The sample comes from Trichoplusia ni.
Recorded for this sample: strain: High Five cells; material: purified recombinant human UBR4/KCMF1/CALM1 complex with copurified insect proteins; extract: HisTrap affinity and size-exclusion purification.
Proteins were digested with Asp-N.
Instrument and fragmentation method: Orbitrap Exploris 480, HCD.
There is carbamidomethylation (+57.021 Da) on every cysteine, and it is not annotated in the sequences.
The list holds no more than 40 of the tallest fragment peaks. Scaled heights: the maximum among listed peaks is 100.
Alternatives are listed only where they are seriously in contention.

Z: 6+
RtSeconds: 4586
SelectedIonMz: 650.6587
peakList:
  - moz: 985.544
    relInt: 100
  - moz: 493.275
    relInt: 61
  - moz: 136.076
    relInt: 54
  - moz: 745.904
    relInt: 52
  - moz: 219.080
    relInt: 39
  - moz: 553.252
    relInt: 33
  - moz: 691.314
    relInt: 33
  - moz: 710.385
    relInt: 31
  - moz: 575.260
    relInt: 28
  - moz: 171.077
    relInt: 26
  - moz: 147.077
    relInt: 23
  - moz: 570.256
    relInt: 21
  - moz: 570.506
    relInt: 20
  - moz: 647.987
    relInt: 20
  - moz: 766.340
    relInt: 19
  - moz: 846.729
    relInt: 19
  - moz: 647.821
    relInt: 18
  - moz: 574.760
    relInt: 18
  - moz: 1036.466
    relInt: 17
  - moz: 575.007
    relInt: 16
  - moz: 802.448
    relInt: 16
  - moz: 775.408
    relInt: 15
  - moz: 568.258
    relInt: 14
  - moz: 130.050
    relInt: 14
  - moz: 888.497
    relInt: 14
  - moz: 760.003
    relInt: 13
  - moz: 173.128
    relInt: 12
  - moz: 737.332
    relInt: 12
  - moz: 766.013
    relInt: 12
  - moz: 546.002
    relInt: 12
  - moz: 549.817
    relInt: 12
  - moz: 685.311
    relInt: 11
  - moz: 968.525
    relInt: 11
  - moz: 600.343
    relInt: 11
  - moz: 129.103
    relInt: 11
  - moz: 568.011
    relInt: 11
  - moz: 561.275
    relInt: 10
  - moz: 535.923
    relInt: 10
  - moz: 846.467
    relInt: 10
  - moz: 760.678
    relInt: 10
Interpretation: DMFRKNEEVYGVHSTYDHSLAGYTLPLQRKDTQ
Chance of being right: 90%
Other candidates: -
Molecular formula: C171H260N48O55S; Calculated monoisotopic mass: 3897.8744 Da; Precursor mass error: +8.7 ppm; Intensity explained: 64%; Bonds covered: 12 of 32; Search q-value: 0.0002; Protein match: Ataxin-2-like protein (LOC113495904, A0A7E5VQT9); Location: 181-213; Organism: Trichoplusia ni; Residues whose order the peaks leave open: D1-G11, V12-H13, S14-D17, H18-S19, G22-Y23, Q28-T32
Assignments: {"y(1)-17": 130.050, "Imm-Y": 136.076, "y(1)": 147.077, "a(2)": 219.080, "y(8)^2": 493.275, "b(13)^3": 535.923, "y(9)^2": 549.817, "y(10)^2": 600.343, "parent-17^6": 647.821, "parent-17^6 M+1": 647.987, "b(11)^2": 685.311, "b(17)^3": 691.314, "y(12)^2": 710.385, "y(13)^2": 745.904, "b(19)^3": 766.013, "y(6)": 775.408, "y(14)^2": 802.448, "y(7)": 888.497, "y(8)-17": 968.525, "y(8)": 985.544, "b(17)^2": 1036.466}